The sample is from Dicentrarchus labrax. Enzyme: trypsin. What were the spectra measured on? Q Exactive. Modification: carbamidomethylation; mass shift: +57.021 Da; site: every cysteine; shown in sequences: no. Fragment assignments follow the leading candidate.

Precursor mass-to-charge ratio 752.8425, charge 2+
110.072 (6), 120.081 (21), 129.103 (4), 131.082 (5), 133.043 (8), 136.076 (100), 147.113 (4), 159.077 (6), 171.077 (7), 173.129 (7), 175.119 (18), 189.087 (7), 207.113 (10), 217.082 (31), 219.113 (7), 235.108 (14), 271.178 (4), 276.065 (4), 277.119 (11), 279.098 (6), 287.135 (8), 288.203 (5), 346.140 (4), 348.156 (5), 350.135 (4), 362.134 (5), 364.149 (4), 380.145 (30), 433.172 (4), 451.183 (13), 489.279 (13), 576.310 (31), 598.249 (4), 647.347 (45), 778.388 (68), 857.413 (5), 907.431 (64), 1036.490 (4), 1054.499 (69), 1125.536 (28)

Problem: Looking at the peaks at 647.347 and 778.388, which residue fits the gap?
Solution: A residue mass of 131.040, that of methionine (M), matches the observed gap of 131.041.

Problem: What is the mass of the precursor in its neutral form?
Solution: With 1.00728 as the proton mass, (m/z − 1.00728) × 2 = 1503.670 Da.

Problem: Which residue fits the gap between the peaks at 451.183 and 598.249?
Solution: The distance between the peaks is 147.066, which fits the residue mass of phenylalanine (F), 147.068.

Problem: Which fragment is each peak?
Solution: imm Y (136.076) | y9 (1054.499) | y7 (778.388) | y8 (907.431) | y6 (647.347) | b2 (217.082) | y5 (576.310) | b3 (380.145) | y10 (1125.536) | imm F (120.081) | y1 (175.119) | internal-YA (235.108) | b4 (451.183) | y4 (489.279) | internal-FE (277.119) | internal-YA-CO (207.113) | a2 (189.087) | internal-AF (219.113) | internal-AS (159.077) | internal-DY (279.098) | b3-H2O (362.134) | internal-AS-CO (131.082) | internal-AFE (348.156) | y2 (288.203) | b5 (598.249) | y9-H2O (1036.490) | internal-DYA (350.135) | b4-H2O (433.172) | y2-NH3 (271.178)

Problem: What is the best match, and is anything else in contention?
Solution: TDYAFEMASSNIR
ID confidence: confident

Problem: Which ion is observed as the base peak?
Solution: The annotation at m/z 136.076 is imm Y, which stands for the immonium ion of tyrosine.

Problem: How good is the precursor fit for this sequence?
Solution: The theoretical m/z is 752.8405, which gives an error of +2.7 ppm.

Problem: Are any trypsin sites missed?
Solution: Zero missed sites.